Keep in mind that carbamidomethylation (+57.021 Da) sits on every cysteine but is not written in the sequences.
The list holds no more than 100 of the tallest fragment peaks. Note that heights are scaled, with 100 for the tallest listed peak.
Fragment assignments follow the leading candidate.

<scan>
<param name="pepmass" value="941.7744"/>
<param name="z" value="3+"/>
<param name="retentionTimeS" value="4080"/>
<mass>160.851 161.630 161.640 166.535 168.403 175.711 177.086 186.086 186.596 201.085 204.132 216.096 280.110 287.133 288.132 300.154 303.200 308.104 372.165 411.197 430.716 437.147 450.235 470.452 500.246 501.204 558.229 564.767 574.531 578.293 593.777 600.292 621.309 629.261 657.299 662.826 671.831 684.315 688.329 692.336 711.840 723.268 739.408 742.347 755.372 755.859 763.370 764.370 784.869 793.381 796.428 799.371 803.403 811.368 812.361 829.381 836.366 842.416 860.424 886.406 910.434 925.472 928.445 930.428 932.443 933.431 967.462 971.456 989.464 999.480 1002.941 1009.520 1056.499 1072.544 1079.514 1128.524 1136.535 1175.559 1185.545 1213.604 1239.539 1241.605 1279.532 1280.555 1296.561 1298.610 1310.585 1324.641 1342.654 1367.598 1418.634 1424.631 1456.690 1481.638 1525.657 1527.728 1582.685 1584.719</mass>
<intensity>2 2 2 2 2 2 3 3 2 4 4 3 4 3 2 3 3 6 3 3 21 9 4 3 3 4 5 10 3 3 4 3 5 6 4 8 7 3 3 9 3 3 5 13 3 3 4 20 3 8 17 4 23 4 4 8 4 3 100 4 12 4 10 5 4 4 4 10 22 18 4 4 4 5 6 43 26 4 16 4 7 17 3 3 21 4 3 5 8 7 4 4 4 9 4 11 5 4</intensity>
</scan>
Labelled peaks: nothing assigned
Possible sequences: unknown
Observed mass: 2822.301 Da

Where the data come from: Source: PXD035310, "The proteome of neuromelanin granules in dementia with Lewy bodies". Sample organism: Homo sapiens. The proteins underwent trypsin digestion. Acquisition: HCD on Orbitrap Fusion Lumos.